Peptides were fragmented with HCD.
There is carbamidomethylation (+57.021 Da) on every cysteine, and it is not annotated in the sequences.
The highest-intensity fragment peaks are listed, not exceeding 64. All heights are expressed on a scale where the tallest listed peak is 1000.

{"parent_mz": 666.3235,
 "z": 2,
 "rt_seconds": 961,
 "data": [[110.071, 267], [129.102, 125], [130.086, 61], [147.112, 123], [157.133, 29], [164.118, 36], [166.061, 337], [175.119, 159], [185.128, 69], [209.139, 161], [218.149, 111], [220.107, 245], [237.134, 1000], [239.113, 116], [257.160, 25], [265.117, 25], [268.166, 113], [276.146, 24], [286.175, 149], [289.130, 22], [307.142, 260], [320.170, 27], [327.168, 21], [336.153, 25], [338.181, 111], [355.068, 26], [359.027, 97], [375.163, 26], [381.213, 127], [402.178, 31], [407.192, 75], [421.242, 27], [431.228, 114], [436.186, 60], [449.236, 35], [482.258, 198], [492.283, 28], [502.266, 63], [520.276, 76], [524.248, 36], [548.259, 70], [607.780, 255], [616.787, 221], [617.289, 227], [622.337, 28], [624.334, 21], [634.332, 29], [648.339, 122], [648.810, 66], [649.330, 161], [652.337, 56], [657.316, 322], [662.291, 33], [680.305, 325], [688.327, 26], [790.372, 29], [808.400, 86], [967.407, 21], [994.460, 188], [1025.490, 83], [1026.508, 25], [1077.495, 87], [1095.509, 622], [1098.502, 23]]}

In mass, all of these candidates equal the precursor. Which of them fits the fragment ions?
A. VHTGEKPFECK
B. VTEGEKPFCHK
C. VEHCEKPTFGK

Final answer: A, VHTGEKPFECK. Matches (b and y ions) = 14 for A, 3 for B and 2 for C.

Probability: 0.99
Fragment ions:
m/z 147.112: y1
m/z 307.142: y2
m/z 436.186: y3
m/z 680.305: y5
m/z 808.400: y6
m/z 994.460: y8
m/z 1095.509: y9
m/z 548.259: y9²⁺
m/z 616.787: y10²⁺
m/z 237.134: b2
m/z 338.181: b3
m/z 524.248: b5
m/z 652.337: b6
m/z 1025.490: b9
m/z 129.102: y1-H2O
m/z 130.086: y1-NH3
m/z 289.130: y2-H2O
m/z 662.291: y5-H2O
m/z 1077.495: y9-H2O
m/z 607.780: y10-H2O²⁺
m/z 320.170: b3-H2O
m/z 634.332: b6-H2O
m/z 209.139: a2
m/z 657.316: parent-H2O²⁺
m/z 239.113: int(HT)
m/z 502.266: int(EKPF)
m/z 110.071: immonium H
m/z 617.289: y10²⁺ isotope